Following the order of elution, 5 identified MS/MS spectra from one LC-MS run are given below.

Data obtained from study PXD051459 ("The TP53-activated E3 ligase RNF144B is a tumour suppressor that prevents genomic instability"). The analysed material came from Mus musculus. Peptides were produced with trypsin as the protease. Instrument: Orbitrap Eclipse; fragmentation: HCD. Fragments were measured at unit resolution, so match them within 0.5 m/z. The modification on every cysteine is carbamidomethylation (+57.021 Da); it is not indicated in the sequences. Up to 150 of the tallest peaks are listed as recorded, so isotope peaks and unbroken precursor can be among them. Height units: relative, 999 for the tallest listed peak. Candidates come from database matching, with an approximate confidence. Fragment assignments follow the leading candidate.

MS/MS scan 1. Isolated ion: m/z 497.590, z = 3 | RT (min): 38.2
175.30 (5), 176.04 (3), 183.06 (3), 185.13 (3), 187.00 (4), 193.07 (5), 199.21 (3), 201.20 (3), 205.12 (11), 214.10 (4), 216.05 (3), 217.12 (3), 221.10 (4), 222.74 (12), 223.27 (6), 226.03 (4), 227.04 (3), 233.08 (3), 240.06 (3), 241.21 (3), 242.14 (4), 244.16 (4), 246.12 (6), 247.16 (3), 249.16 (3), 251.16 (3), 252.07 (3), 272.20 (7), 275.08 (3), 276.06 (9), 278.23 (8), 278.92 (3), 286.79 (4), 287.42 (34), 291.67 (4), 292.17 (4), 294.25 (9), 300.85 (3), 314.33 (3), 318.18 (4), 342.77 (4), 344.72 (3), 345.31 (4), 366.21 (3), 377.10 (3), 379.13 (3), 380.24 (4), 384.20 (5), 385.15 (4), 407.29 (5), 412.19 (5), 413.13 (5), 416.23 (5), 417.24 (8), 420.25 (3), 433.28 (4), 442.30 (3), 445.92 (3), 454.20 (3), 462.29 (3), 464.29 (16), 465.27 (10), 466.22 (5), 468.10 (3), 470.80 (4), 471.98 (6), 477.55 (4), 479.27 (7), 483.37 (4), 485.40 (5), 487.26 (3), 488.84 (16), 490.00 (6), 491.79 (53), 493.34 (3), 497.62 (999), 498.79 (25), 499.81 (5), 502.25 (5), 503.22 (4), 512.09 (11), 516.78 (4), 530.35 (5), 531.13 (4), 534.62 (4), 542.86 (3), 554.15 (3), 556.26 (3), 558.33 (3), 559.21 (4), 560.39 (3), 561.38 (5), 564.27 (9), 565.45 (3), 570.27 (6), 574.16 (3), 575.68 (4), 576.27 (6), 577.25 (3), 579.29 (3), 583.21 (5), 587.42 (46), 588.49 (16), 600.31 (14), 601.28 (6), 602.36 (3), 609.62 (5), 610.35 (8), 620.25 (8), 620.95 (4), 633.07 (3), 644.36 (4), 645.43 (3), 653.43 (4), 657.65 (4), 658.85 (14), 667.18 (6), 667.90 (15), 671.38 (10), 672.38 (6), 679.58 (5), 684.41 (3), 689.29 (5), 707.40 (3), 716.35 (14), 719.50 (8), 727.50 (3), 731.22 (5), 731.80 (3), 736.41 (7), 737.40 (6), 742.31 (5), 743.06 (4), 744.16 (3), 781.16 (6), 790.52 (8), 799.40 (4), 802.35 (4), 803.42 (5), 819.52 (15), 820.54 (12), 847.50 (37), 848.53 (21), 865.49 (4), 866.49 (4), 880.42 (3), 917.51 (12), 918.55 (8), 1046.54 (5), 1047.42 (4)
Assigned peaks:
y1 +R 175.30
y4++ +ELR 287.42
b2 +RD 272.20
b3++ +L 193.07
b5 +SQ 600.31
b6 +M 731.22
b7 +A 802.35
b8 +D 917.51
b9 +E 1046.54
y5-NH3 671.38
a2 244.16
b5 iso1 601.28
b8 iso1 918.55
b9 iso1 1047.42
Candidate: RDLSQMADELRR picked at isotope +1 [0.99]
Chemical formula: C59H104N22O21S | Explained intensity: 6%

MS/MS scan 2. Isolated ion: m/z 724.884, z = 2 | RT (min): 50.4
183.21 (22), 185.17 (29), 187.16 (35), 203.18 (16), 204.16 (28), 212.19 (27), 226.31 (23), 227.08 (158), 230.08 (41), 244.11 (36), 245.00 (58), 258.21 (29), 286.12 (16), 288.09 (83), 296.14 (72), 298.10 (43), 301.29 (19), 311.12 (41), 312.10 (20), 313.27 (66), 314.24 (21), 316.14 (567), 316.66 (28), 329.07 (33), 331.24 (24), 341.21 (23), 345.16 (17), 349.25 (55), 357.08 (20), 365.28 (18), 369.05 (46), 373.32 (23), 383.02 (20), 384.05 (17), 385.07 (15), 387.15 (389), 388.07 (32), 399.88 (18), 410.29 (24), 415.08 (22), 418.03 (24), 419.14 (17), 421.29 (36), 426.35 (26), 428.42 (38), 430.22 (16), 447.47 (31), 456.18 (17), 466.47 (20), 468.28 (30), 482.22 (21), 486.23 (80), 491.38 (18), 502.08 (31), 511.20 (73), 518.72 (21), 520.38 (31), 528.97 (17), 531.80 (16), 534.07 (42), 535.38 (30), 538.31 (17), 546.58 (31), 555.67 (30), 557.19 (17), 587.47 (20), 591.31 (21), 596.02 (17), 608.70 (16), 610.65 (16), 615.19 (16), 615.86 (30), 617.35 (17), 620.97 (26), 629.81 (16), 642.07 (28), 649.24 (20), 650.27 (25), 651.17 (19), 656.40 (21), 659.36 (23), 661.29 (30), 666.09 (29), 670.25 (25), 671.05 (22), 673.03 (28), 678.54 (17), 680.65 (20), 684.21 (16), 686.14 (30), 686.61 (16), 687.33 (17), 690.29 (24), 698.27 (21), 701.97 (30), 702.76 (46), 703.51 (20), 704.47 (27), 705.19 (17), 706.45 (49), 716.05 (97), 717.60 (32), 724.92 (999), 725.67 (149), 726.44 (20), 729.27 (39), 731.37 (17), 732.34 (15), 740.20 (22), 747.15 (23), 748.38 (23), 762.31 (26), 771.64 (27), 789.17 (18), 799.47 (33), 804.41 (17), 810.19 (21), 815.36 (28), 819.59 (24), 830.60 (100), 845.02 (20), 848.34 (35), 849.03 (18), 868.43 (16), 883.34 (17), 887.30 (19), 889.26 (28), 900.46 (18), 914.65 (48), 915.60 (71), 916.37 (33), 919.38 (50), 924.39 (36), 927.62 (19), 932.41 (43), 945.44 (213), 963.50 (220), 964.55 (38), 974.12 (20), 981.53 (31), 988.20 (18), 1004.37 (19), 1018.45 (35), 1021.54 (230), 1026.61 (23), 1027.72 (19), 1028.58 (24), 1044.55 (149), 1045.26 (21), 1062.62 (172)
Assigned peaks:
y2 +GK 204.16
b2 +TR 258.21
b4 +DI 486.23
b7 +TVL 799.47
b8 +D 914.65
y6-H2O++ 316.14
y9-NH3 945.44
b4-H2O 468.28
a3 345.16
Candidate: TRDITVLDLGCGK picked at isotope +1 [0.95]
Chemical formula: C60H106N18O21S | Explained intensity: 14% | Source protein: mRNA cap guanine-N(7) methyltransferase (Rnmt, Q9D0L8)

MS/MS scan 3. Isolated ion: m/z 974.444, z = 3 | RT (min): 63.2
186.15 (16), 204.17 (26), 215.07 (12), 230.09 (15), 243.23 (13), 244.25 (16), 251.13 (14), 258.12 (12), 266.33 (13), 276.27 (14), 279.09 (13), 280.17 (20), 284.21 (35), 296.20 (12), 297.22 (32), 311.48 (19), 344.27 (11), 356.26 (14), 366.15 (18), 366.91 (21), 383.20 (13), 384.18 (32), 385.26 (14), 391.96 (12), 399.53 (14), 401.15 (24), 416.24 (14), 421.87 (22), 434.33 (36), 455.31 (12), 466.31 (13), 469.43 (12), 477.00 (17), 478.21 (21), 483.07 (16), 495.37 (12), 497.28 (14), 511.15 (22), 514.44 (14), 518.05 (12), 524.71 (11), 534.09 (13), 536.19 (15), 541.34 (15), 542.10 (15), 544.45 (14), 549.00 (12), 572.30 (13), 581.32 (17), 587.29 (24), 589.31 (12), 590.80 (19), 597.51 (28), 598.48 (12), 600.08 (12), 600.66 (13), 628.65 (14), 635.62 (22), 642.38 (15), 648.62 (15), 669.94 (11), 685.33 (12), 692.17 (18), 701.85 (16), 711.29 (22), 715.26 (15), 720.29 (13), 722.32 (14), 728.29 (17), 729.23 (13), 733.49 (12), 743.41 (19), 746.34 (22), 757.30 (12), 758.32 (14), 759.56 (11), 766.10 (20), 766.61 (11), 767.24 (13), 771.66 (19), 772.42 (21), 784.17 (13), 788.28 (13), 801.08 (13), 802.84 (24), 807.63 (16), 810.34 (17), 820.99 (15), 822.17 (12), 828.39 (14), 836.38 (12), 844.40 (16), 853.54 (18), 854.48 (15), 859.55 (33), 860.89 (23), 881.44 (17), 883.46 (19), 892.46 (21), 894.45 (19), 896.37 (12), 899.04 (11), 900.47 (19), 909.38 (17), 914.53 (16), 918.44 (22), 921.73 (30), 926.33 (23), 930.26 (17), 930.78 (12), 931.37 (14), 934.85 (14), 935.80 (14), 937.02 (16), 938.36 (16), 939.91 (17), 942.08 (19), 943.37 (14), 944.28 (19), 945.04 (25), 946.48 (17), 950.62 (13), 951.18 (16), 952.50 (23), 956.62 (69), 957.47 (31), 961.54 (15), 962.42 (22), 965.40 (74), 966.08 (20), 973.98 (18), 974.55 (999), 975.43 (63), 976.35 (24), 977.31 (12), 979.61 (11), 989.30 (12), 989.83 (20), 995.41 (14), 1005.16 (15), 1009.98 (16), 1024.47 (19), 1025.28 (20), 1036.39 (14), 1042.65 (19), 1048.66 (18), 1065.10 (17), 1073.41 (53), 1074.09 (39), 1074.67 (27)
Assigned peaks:
y2 +HK 284.21
y4 +HD 536.19
y13++ 802.84
y18++ 1073.41
b2 +QG 186.15
b4 +QS 401.15
b9 943.37
Candidate: QGQSITCPAVCNFQTGEYIMVHDHK picked at isotope +1 [0.98]
Chemical formula: C124H190N36O40S3 | Explained intensity: 5% | Source protein: Nucleolar protein 11 (Nol11, Q8BJW5)

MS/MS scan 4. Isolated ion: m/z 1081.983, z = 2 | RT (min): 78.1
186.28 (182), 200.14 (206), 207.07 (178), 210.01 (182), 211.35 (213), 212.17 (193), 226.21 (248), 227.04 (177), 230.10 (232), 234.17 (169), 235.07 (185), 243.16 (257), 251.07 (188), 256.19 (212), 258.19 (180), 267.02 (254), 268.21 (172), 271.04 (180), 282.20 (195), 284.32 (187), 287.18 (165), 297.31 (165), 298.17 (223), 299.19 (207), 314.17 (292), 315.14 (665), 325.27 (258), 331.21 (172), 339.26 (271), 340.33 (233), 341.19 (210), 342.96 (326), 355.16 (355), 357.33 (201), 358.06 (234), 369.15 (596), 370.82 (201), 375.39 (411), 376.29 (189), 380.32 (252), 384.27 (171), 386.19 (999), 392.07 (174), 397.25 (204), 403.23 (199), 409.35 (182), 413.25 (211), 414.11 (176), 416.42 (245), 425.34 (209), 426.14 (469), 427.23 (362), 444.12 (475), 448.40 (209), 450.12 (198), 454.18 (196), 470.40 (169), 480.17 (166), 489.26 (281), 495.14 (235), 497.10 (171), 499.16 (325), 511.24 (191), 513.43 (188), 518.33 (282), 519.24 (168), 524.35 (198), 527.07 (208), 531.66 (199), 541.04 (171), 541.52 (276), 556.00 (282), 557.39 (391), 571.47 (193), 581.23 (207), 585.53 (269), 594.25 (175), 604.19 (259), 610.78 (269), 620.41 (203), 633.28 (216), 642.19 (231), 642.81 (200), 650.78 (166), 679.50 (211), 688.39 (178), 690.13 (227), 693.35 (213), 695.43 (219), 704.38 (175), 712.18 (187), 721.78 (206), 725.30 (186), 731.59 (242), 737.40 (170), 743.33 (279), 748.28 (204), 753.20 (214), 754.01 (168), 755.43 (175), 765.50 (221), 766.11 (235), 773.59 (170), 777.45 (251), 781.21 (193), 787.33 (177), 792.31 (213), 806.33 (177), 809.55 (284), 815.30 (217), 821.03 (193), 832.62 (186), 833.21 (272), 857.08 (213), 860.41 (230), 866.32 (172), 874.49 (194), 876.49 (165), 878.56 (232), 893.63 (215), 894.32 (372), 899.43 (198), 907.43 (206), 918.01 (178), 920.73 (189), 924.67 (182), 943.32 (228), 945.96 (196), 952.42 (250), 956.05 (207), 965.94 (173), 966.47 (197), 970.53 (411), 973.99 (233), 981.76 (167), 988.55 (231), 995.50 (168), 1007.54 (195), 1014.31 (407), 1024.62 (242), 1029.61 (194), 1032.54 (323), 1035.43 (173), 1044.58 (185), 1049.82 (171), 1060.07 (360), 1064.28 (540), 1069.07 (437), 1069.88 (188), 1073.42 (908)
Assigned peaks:
y3 +HEK 413.25
y7 899.43
y8 +A 970.53
b3 +N[Deamidated]AQ 315.14
b4 +A 386.19
b5 +I 499.16
b7 +ED 743.33
y2-H2O 258.19
b4-NH3 369.15
b7-H2O 725.30
a3 287.18
Candidate: N[Deamidated]AQAIEDMVGYAQETQHEK [0.85]; NAQ[Deamidated]AIEDMVGYAQETQHEK [0.15]
Same sequence; the site is what is uncertain.
Chemical formula: C90H139N25O35S | Explained intensity: 12% | Source protein: 26S proteasome non-ATPase regulatory subunit 1 (Psmd1, Q3TXS7)

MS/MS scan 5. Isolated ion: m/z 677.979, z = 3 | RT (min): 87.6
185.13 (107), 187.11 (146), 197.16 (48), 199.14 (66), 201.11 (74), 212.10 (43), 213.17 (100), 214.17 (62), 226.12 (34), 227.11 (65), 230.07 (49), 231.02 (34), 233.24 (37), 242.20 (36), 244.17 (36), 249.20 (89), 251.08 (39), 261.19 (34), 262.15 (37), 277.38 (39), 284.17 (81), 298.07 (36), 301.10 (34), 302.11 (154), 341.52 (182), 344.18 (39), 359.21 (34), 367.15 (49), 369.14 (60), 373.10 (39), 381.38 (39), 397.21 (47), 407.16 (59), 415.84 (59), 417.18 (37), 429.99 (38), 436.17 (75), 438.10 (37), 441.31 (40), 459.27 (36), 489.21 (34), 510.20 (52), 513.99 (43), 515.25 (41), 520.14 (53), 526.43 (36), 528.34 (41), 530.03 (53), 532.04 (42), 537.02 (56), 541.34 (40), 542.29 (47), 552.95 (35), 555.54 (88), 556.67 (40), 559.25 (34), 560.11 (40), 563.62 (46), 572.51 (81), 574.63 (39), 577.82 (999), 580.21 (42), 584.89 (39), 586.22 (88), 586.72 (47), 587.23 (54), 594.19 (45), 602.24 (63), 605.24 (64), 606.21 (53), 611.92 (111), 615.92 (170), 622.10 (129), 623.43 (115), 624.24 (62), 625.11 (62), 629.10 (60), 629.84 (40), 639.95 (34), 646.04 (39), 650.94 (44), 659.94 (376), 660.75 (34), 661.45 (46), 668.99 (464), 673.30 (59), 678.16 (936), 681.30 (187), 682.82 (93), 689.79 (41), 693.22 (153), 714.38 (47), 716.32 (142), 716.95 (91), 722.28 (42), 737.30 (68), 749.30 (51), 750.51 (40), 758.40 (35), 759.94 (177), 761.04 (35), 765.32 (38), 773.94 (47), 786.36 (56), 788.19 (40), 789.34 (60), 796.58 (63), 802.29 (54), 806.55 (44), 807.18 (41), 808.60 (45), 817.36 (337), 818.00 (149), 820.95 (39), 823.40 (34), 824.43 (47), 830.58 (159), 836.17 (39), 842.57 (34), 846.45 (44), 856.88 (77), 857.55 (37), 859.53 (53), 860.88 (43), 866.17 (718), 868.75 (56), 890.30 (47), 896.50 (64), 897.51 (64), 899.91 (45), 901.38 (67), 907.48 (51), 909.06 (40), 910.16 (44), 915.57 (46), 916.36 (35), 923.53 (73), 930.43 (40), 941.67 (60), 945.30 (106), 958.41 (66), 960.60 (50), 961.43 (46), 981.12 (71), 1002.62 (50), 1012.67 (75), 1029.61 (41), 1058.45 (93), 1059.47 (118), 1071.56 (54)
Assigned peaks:
y3 +TCR 436.17
y4 +W 622.10
y5 +A 693.22
y6 +H 830.58
y7 +D 945.30
y8 +I 1058.45
y9++ +L 586.22
y10++ +F 659.94
y11++ +I 716.32
y12++ +S 759.94
y13++ +N[Deamidated] 817.36
y14++ +P 866.17
y14+++ 577.82
b2 +AD 187.11
b3 +D 302.11
b3-H2O 284.17
Candidate: ADDPN[Deamidated]SIFLIDHAWTCR [0.98]
Chemical formula: C89H130N24O29S | Explained intensity: 31% | Source protein: Tubulin--tyrosine ligase-like protein 12 (Ttll12, Q3UDE2)